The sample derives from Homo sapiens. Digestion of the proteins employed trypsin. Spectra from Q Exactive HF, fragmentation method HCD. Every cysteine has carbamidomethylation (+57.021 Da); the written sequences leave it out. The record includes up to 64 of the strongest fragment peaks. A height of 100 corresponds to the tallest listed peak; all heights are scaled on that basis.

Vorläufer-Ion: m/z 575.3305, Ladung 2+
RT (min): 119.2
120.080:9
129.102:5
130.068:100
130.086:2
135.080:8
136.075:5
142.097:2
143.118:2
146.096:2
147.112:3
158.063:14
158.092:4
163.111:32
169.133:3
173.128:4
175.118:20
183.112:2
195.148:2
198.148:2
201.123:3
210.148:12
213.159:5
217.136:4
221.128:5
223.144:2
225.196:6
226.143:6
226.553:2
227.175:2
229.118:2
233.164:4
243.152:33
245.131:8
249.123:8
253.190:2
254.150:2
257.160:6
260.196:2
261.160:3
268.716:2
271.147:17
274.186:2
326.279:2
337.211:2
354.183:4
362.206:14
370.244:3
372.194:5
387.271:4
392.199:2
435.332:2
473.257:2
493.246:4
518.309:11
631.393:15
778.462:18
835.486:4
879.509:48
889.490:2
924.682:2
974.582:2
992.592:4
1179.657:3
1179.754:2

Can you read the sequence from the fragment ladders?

The precursor ion (m/z 575.3305, charge 2+) has a neutral mass of 1148.646 Da.

Take water plus a proton (19.018) as the start and read the y series from the C-terminus:
y1 175.118: +156.100 = R
y2 274.186: +99.068 = V
y3 387.271: +113.085 = L/I
y4 518.309: +131.038 = M
y5 631.393: +113.084 = L/I
y6 778.462: +147.069 = F
y7 879.509: +101.047 = T
y8 992.592: +113.083 = L/I
Difference between MH+ and the last y ion: 157.06 = M with the terminal +26.02

b series | from N-terminus | start H+ (1.007):
b1 158.063: +157.056 = M with the terminal +26.02
b2 271.147: +113.084 = L/I
b3 372.194: +101.047 = T

Peptide match [Delta:H(2)C(2)]-MLTFLMLVR; calc. mass 1148.645 Da. These steps cannot tell L from I.

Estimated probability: 85%
Marked peaks: 175.118 is y1, 274.186 is y2, 387.271 is y3, 518.309 is y4, 631.393 is y5, 778.462 is y6, 879.509 is y7, 992.592 is y8, 158.063 is b1, 271.147 is b2, 372.194 is b3, 158.092 is y1-NH3, 257.160 is y2-NH3, 370.244 is y3-NH3, 974.582 is y8-H2O, 354.183 is b3-H2O, 130.068 is a1, 243.152 is a2, 213.159 is int(LV), 217.136 is int(LM-CO), 221.128 is int(TF-CO), 233.164 is int(FL-CO), 245.131 is int(LM), 249.123 is int(TF), 261.160 is int(FL), 362.206 is int(LTF), 392.199 is int(FLM), 493.246 is int(TFLM), 120.080 is imm. F